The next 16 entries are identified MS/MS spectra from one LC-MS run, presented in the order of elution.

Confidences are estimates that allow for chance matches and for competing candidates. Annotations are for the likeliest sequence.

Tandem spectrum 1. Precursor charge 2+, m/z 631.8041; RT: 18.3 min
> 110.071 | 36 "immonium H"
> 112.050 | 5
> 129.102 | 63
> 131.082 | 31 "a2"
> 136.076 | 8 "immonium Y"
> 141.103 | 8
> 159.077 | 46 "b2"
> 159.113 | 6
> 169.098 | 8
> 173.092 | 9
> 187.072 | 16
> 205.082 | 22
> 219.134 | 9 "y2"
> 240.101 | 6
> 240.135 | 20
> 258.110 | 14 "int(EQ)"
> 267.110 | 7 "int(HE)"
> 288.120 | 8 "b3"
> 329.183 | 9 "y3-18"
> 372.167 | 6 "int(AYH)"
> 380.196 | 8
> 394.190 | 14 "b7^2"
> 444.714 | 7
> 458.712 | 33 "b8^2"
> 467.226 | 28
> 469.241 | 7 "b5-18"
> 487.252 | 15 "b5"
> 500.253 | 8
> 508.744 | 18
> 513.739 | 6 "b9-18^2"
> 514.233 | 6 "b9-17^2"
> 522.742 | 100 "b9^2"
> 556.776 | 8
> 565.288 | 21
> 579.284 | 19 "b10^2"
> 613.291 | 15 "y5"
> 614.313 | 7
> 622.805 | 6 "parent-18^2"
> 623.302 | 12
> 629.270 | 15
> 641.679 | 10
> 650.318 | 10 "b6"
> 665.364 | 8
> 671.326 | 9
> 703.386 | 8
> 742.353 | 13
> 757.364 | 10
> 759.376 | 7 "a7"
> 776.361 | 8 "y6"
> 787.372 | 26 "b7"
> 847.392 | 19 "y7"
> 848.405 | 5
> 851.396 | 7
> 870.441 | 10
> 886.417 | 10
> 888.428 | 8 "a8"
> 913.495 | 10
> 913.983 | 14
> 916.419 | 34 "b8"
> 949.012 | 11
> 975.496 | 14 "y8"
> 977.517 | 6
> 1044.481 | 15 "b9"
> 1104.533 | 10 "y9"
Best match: SAEKAYHEQLS (firm, 99%)
Monoisotopic mass: 1261.5939 Da; Mass error: -0.2 ppm

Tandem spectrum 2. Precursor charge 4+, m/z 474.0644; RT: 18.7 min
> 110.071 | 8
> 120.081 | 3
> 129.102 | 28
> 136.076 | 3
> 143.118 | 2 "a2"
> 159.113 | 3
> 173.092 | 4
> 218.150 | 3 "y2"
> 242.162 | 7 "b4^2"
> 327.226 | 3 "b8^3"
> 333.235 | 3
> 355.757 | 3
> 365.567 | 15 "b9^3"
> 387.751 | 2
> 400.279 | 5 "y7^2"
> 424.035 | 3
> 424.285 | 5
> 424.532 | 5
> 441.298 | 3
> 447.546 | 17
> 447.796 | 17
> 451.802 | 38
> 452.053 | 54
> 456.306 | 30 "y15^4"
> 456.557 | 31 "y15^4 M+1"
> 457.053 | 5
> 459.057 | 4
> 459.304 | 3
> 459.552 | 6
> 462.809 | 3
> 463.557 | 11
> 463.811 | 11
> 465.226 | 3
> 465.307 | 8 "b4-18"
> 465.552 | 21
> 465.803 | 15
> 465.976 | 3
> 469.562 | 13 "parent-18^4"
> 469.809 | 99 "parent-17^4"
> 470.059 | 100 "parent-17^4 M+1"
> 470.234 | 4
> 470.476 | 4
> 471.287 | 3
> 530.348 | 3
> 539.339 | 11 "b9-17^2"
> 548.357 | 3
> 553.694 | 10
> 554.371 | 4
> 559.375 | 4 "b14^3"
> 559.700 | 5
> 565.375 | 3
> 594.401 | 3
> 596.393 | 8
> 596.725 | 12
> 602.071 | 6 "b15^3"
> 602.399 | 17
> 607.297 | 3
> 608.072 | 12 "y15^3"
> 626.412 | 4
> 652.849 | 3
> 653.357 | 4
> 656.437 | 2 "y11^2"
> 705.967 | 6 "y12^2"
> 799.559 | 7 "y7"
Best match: AVRRVLKRDLKRIAKA (good, 90%)
Monoisotopic mass: 1892.2272 Da; Mass error: +0.7 ppm

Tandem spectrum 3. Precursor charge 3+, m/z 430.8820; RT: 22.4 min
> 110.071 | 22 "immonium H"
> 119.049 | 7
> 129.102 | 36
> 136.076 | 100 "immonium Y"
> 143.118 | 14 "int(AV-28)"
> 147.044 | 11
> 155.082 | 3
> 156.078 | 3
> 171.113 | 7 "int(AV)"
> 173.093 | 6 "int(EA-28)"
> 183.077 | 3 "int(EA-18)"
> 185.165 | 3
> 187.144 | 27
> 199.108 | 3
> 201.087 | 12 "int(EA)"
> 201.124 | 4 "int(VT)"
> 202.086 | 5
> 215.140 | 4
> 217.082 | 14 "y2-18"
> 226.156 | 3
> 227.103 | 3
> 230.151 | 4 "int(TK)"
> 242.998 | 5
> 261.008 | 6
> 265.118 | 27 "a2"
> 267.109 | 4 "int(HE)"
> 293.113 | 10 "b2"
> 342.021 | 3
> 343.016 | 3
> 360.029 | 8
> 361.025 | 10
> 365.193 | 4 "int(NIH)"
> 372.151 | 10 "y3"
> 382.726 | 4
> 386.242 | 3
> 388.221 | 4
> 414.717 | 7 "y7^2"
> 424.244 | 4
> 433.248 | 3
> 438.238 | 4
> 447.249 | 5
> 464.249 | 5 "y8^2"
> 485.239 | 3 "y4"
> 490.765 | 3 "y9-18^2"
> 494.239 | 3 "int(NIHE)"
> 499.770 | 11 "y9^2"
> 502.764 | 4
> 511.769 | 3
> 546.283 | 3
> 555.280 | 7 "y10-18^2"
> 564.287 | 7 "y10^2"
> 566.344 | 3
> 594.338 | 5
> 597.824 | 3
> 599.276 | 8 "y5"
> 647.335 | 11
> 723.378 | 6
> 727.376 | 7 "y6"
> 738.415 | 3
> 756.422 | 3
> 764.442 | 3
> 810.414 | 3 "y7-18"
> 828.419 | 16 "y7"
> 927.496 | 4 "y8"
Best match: YEAVTKNIHES (firm, 99%)
Monoisotopic mass: 1289.6252 Da; Mass error: -0.8 ppm

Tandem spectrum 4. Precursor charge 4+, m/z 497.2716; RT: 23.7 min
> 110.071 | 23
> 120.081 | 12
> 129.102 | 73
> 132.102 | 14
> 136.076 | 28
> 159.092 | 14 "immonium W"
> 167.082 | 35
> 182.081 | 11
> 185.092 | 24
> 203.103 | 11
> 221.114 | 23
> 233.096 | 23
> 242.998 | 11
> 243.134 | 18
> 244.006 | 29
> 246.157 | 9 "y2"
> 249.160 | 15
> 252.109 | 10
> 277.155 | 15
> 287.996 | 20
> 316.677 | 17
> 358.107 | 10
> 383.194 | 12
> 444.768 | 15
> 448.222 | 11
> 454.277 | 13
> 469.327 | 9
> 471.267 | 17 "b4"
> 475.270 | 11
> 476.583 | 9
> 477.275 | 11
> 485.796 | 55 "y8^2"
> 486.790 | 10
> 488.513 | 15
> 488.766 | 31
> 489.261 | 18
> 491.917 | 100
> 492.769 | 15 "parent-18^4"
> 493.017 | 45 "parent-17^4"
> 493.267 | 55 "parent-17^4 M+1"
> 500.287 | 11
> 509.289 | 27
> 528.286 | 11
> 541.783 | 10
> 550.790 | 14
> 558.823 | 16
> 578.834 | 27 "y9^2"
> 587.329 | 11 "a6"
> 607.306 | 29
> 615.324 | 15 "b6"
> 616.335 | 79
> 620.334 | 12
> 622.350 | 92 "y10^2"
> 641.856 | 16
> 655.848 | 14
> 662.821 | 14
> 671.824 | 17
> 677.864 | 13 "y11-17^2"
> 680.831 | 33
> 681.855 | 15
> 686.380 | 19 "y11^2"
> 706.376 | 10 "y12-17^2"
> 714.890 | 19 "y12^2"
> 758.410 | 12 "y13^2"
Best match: RKGESGQSWPRLTKERA (good, 90%)
Monoisotopic mass: 1985.0555 Da; Mass error: +0.9 ppm

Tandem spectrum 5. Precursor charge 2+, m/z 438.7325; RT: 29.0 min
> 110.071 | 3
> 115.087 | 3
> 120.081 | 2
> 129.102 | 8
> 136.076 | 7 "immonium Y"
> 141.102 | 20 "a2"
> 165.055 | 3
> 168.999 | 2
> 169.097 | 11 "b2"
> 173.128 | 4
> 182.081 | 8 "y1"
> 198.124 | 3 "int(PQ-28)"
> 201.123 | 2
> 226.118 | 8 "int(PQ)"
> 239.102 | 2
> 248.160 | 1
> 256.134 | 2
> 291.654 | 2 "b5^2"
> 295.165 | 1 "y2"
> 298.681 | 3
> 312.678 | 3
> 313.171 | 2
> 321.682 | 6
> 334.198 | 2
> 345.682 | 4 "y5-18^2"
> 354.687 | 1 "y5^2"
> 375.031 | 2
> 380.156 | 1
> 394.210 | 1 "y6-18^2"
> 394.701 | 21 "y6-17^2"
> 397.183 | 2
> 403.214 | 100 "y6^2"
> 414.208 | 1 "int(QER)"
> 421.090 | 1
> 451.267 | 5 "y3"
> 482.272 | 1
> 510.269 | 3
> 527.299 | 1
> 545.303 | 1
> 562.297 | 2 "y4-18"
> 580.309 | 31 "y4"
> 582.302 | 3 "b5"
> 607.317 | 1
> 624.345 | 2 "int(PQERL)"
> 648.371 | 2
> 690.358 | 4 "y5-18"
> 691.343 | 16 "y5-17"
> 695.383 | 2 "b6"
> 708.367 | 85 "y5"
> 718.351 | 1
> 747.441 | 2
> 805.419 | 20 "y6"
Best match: APQERLY (good, 90%)
Monoisotopic mass: 875.4501 Da; Mass error: +0.4 ppm

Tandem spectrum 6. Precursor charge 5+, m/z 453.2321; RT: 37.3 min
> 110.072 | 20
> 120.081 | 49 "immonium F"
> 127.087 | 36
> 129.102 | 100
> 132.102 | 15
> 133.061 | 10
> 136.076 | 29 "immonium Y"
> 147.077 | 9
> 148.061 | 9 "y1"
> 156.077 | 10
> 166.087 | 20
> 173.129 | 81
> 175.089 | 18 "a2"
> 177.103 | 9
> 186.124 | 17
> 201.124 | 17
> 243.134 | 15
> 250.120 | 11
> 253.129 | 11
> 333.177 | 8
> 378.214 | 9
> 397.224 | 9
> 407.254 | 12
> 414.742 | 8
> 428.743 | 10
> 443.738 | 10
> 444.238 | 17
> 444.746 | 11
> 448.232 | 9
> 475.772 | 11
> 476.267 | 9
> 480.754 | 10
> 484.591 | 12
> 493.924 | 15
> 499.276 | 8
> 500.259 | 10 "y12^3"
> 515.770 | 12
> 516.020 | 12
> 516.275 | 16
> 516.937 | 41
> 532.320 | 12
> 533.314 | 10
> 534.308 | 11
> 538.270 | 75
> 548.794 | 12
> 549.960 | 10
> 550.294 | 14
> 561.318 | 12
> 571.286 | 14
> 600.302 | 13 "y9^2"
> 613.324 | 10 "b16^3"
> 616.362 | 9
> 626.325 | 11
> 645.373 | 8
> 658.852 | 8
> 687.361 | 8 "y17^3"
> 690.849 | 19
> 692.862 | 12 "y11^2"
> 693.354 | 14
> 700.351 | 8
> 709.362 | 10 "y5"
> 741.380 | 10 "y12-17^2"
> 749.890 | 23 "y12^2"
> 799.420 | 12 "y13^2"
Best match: AMGKNYVNGKTFLEKRYNE (good, 90%)
Monoisotopic mass: 2261.1263 Da; Mass error: -1.0 ppm

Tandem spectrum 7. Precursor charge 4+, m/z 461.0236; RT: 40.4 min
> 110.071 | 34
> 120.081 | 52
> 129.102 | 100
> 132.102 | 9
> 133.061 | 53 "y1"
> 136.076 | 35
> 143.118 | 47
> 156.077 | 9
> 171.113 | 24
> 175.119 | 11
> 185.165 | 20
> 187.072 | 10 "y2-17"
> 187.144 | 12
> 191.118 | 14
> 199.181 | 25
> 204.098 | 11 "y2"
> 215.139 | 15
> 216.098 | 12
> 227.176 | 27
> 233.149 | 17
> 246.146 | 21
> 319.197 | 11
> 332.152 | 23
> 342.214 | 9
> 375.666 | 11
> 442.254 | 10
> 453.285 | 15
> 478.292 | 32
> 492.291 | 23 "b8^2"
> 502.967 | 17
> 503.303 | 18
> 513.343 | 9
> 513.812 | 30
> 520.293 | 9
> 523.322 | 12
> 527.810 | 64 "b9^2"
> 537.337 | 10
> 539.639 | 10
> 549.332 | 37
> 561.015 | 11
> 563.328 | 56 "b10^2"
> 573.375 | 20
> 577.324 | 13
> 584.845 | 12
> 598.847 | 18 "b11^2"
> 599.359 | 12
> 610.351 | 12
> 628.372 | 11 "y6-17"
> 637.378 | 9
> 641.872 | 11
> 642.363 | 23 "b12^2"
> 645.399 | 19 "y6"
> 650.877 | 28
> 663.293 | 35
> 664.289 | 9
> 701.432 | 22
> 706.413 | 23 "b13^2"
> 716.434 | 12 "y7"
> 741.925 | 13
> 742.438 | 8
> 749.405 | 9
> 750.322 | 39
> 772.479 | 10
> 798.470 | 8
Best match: RNKERISVAAASKLLAN (firm, 99%)
Monoisotopic mass: 1840.0643 Da; Mass error: +0.6 ppm

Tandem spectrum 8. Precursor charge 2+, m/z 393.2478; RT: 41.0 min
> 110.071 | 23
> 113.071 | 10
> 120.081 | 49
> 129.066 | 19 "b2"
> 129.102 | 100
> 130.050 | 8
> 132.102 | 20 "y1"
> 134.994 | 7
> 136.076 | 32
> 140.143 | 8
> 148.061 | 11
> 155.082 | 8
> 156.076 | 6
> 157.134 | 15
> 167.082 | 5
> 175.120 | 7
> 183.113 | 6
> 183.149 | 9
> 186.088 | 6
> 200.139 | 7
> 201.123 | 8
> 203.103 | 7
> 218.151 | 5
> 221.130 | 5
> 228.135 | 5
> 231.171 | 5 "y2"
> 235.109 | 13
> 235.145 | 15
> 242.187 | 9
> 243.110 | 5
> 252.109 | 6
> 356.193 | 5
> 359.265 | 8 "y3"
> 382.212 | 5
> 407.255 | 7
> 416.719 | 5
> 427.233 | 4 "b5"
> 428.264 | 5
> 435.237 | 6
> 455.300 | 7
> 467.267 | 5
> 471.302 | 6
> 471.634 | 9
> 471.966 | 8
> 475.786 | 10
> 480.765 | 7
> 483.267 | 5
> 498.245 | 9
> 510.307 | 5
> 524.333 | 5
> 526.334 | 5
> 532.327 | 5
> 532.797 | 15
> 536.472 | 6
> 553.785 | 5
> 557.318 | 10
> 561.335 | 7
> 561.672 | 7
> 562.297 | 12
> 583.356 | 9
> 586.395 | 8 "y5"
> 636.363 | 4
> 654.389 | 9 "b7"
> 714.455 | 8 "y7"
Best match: AGANLKVI (good, 90%)
Monoisotopic mass: 784.4807 Da; Mass error: +0.5 ppm

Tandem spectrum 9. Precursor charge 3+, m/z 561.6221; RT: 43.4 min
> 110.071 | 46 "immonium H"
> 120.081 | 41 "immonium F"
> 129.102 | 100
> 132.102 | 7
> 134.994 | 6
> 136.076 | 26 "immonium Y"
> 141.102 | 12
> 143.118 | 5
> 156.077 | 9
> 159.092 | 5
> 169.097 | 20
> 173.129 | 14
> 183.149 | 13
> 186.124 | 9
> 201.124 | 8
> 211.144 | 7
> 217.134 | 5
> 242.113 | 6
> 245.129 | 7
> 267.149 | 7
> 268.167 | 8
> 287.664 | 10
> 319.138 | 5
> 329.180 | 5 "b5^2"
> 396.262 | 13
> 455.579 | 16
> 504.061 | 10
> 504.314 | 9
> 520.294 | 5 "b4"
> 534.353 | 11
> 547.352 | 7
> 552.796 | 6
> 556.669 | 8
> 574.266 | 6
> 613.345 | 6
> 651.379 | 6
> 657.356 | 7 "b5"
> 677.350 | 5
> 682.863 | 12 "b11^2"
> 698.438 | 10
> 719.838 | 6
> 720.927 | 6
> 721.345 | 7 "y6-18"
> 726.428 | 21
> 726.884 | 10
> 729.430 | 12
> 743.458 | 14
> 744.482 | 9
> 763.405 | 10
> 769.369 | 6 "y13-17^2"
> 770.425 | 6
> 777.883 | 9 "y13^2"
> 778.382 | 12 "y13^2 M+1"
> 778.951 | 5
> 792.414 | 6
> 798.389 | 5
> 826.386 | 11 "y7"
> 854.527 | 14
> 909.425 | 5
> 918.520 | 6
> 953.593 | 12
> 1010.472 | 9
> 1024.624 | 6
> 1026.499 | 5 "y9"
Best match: KPFFHSLSEKYSNV (good, 90%)
Monoisotopic mass: 1681.8464 Da; Mass error: -1.1 ppm

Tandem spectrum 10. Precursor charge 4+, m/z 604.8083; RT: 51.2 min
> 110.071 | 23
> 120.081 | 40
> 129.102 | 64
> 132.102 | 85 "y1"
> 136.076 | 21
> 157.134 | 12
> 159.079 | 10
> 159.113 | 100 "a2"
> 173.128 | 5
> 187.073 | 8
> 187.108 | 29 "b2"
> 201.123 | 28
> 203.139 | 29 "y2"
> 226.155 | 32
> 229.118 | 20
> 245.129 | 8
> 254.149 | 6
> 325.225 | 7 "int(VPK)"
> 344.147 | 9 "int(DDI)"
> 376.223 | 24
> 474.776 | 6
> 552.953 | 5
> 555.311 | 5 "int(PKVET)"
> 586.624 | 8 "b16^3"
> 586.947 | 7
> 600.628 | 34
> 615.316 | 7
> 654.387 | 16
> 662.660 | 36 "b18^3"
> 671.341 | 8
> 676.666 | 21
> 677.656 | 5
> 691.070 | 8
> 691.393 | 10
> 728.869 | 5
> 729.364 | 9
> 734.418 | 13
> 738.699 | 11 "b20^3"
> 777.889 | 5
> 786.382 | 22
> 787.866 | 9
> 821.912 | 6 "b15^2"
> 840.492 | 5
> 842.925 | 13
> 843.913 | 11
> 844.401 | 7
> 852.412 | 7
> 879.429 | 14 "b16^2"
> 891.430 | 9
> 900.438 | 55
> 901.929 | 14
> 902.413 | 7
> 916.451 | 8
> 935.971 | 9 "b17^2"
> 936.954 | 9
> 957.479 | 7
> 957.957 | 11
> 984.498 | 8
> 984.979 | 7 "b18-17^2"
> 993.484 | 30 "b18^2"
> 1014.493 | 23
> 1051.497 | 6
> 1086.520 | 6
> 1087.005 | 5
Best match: SVPKVETVKSDNKDDDIDIDAI (good, 90%)
Monoisotopic mass: 2415.2017 Da; Mass error: +1.0 ppm

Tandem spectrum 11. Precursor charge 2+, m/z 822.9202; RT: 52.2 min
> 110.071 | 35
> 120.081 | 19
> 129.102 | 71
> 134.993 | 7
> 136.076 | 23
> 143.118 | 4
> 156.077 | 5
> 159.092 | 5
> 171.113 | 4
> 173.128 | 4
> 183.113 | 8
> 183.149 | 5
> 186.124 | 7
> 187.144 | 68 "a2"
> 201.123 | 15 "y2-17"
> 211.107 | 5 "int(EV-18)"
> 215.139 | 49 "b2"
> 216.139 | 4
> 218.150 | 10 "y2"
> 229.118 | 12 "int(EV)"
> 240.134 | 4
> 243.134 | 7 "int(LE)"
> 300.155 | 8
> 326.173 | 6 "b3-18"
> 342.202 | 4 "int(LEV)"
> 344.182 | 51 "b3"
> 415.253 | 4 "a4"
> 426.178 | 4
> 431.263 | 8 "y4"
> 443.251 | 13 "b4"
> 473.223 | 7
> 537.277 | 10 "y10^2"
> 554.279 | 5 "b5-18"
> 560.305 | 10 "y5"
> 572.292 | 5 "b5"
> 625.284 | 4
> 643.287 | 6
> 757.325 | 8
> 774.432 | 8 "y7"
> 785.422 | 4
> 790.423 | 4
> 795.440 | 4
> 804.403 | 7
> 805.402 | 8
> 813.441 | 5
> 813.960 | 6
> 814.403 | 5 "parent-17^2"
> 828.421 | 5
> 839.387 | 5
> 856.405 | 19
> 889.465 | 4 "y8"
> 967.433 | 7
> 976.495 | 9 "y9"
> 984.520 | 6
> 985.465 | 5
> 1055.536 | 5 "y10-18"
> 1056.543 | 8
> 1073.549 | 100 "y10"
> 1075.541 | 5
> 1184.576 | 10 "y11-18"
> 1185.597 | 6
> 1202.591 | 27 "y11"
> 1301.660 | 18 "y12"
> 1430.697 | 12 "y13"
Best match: TLEVEPSDTIENVKA (firm, 99%)
Monoisotopic mass: 1643.8254 Da; Mass error: +0.3 ppm

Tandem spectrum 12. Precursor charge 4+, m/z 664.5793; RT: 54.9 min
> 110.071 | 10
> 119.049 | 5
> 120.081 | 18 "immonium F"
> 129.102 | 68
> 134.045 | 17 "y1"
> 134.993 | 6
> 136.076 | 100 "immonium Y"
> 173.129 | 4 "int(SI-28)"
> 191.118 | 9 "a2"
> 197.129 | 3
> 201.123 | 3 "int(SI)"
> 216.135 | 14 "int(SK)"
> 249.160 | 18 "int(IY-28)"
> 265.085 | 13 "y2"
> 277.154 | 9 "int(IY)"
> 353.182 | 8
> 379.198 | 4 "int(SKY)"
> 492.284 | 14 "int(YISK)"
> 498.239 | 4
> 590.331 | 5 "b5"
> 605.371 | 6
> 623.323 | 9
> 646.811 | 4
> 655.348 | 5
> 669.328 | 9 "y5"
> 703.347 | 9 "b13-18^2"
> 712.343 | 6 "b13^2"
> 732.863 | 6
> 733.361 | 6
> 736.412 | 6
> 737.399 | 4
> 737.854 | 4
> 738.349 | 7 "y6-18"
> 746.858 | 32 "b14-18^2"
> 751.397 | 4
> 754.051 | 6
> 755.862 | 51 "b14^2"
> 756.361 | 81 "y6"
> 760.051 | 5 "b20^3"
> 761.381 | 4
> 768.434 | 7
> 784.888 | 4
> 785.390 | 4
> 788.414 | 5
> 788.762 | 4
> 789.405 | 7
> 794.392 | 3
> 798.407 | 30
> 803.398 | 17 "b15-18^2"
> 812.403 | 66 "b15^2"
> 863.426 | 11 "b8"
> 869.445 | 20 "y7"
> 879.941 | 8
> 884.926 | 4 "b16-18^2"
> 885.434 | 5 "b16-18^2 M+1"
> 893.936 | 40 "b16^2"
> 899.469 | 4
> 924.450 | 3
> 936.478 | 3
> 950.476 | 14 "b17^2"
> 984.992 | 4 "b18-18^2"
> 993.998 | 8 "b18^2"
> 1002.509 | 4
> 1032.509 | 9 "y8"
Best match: AFKKDTGDTRESSSIYISKYLMD (firm, 99%)
Monoisotopic mass: 2654.2898 Da; Mass error: -0.6 ppm

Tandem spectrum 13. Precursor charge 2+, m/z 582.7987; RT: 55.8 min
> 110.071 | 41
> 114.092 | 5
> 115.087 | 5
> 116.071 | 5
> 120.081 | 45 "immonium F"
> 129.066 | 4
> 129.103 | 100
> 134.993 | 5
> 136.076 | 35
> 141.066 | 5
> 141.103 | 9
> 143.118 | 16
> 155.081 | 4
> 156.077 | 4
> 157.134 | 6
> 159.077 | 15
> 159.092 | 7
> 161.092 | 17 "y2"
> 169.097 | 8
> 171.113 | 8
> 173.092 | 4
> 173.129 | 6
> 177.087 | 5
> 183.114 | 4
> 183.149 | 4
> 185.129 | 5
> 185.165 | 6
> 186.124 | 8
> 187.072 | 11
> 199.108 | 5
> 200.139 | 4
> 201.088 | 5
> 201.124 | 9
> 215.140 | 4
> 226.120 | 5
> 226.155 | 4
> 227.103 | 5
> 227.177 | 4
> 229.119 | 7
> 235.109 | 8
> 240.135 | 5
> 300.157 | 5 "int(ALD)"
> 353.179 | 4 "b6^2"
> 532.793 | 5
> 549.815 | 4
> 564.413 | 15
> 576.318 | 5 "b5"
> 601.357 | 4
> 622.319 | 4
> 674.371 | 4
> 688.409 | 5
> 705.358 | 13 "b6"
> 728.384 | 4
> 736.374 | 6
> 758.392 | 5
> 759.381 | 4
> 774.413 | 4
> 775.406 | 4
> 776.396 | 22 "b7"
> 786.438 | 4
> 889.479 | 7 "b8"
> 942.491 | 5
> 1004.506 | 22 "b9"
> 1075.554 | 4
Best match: KTAFQEALDAA (firm, 99%)
Monoisotopic mass: 1163.5823 Da; Mass error: +0.5 ppm

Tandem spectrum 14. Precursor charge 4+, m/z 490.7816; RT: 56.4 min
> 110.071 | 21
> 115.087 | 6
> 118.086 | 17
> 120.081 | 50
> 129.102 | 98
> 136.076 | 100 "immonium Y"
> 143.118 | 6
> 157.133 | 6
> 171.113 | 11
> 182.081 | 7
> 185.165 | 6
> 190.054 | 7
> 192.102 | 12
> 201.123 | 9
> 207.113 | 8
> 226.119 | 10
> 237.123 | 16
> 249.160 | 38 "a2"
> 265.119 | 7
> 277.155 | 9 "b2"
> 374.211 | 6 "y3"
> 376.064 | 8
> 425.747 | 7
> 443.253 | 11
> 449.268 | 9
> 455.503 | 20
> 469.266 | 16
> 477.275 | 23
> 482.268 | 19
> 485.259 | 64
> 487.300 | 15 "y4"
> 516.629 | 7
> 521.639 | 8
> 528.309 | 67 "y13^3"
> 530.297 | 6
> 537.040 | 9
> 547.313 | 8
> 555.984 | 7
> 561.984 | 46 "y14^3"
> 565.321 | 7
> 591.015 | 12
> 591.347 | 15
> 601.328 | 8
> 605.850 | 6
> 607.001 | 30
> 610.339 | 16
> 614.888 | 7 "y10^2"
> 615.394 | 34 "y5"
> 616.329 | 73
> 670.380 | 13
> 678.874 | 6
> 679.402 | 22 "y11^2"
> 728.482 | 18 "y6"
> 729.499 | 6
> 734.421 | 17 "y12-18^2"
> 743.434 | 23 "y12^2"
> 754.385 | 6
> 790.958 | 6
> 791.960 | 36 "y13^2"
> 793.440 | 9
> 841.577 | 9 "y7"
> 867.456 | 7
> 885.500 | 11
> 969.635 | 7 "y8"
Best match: LYTPQEMKQIIKIRAQ (firm, 99%)
Monoisotopic mass: 1959.0976 Da; Mass error: -0.1 ppm

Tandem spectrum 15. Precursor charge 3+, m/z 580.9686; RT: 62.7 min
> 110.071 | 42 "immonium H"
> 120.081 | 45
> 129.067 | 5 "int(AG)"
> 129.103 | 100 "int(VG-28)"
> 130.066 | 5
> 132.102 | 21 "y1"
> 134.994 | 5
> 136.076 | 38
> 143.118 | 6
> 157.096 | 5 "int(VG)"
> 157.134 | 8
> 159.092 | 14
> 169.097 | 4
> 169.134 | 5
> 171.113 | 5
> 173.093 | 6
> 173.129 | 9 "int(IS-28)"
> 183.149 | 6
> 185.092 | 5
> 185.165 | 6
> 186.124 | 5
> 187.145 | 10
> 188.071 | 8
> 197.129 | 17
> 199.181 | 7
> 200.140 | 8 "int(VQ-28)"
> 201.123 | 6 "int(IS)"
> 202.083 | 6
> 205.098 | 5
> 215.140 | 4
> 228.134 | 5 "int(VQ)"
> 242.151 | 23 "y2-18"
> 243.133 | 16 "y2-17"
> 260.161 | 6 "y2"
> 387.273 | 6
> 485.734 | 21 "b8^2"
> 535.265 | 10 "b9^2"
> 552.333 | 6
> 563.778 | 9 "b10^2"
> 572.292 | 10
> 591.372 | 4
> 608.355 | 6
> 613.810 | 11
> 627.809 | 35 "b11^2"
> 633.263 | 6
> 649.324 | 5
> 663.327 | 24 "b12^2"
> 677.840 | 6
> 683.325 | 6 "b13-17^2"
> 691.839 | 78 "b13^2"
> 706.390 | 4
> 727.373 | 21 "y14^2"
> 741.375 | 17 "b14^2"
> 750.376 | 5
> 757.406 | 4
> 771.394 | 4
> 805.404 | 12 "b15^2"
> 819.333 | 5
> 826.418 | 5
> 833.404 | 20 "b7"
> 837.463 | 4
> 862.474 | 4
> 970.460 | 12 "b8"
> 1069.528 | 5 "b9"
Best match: MRECISIHVGQAGVQI (firm, 99%)
Monoisotopic mass: 1739.8811 Da; Mass error: +1.7 ppm

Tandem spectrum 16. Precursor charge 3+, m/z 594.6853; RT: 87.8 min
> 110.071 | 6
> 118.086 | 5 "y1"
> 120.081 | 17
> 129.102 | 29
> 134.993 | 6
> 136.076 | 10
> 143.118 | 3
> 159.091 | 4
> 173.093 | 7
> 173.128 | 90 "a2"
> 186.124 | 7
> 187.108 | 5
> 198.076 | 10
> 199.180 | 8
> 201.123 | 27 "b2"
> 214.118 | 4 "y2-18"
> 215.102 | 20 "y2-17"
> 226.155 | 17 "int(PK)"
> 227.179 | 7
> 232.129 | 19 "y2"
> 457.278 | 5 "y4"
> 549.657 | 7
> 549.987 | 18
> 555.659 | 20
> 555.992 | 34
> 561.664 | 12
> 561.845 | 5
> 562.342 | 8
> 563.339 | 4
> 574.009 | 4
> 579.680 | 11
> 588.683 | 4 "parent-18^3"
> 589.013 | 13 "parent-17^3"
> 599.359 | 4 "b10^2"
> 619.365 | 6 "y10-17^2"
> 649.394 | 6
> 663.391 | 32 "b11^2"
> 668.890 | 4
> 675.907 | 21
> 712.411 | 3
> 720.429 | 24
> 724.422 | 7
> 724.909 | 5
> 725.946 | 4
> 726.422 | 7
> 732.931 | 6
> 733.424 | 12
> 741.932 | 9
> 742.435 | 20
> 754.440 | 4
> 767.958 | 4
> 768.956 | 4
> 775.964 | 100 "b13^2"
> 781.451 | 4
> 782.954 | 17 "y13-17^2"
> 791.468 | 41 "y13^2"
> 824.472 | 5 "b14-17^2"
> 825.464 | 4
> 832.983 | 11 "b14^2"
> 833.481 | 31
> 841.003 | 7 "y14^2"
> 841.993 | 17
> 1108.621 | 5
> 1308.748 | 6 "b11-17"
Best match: TVLDVMRRLLQPKNV (good, 90%)
Monoisotopic mass: 1781.0346 Da; Mass error: -0.3 ppm

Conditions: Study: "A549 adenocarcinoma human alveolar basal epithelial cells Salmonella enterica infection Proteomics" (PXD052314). Organisms in this study: Escherichia coli and Homo sapiens. The study asks whether proteasome-derived peptides act as antimicrobial defense peptides and how proteasome composition changes during bacterial infection. A549 lung epithelial cells were infected with Salmonella enterica for 1 or 4 hours in triplicate and analysed by whole-cell shotgun proteomics, peptidomics of proteasome-derived peptides (MAPP) and proteasome pull-down proteomics. Experimental condition: strain: A549; material: cells. The peptides under study were measured in the absence of a protease digestion step. Instrument used: Orbitrap Exploris 480. Fragmentation used: HCD.